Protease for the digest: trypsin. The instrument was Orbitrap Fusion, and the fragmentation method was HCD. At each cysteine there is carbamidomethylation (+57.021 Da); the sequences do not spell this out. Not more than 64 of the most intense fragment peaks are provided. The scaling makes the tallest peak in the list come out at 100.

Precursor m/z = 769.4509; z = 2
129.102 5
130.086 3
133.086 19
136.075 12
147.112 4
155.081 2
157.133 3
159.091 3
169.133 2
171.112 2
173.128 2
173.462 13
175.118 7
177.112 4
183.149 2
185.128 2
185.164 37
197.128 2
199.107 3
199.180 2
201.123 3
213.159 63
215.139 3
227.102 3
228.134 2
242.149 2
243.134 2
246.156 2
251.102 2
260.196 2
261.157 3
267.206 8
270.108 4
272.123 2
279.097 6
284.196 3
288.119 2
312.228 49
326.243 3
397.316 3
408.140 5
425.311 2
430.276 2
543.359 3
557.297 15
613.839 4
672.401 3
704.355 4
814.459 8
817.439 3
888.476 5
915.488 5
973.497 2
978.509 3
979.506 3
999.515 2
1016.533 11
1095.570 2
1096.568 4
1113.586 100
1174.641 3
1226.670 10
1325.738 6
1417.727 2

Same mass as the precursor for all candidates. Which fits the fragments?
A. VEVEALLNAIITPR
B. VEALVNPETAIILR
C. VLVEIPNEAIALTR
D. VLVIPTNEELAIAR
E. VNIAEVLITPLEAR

Candidate D.

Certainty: 99%
Peaks accounted for: y1 at 175.12, y2 at 246.16, y4 at 430.28, y5 at 543.36, y6 at 672.40, y8 at 915.49, y9 at 1016.53, y10 at 1113.59, y10++ at 557.30, y11 at 1226.67, y11++ at 613.84, y12 at 1325.74, b2 at 213.16, b3 at 312.23, b4 at 425.31, y9-NH3 at 999.52, y10-H2O at 1095.57, y10-NH3 at 1096.57, b9-NH3 at 978.51, a2 at 185.16, a4 at 397.32, int LA-CO at 157.13, int PT-CO at 171.11, int LA at 185.13, int PT at 199.11, int EL-CO at 215.14, int EL at 243.13, int LVI at 326.24, b9-NH3 isotope at 979.51